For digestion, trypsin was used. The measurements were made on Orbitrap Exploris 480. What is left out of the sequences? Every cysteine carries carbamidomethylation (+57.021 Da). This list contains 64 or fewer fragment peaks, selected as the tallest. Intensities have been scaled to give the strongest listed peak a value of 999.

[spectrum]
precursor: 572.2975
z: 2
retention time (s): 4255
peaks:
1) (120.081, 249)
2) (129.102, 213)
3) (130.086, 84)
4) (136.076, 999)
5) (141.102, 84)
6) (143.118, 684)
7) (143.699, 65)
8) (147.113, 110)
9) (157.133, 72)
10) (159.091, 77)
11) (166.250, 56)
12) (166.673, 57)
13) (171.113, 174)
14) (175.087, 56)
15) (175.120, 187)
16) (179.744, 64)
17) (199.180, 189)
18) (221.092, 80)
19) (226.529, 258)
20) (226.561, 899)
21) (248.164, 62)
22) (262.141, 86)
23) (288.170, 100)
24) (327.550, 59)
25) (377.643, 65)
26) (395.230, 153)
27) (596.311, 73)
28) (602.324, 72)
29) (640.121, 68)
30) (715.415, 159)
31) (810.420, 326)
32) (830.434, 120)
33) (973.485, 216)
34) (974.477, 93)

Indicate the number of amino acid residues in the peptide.
A total of 10 residues.

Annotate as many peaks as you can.
y1 147.11, y2 248.16, y3 395.23, y7 810.42, y8 973.49, b2 171.11, y1-18 129.10, y1-17 130.09, a2 143.12, int. YG 221.09, F immonium 120.08, Y immonium 136.08

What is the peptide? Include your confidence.
GIYGMNIFTK
Est. probability: 99%

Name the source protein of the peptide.
Chitin synthase (DAEQUDRAFT_722681, A0A165SV25, Daedalea quercina), residues 459 to 468; the same sequence is also encoded elsewhere (other genes: 1).